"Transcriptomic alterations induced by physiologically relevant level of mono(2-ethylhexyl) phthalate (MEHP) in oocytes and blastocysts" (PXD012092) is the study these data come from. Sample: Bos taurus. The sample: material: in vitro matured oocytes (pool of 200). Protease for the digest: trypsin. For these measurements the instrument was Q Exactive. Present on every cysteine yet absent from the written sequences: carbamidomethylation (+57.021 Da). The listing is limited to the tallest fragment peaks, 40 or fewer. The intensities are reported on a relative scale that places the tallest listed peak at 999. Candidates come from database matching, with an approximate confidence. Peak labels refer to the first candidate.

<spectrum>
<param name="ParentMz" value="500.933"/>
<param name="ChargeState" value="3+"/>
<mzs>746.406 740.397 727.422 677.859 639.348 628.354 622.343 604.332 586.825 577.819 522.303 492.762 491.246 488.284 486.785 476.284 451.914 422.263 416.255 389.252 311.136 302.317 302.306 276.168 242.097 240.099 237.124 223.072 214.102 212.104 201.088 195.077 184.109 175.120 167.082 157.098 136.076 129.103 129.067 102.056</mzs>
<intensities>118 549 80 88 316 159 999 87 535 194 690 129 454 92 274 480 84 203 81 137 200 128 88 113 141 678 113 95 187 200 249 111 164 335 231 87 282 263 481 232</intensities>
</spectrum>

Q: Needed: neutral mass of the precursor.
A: The m/z less the proton mass (1.00728), all multiplied by 3, is 1499.777 Da.

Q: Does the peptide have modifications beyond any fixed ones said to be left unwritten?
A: Negative.

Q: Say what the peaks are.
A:
* 175.12 = y1
* 422.26 = y7++
* 486.79 = y8++
* 522.30 = y9++
* 586.83 = y10++
* 622.34 = y11++
* 628.35 = y5-NH3
* 727.42 = y6-NH3
* 577.82 = y10-H2O++
* 677.86 = y12-NH3++
* 240.10 = b2-H2O
* 311.14 = b3-H2O
* 102.06 = a1
* 201.09 = int. AE

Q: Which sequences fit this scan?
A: EQAEAEVVSLNRR
Assignment confidence: 99%

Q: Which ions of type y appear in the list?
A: y1, y7, y8, y9, y10 and y11.

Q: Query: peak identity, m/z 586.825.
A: Ion: y10++. m/z: 586.825. Corresponds to the last 10 residues (EAEVVSLNRR), charge 2+.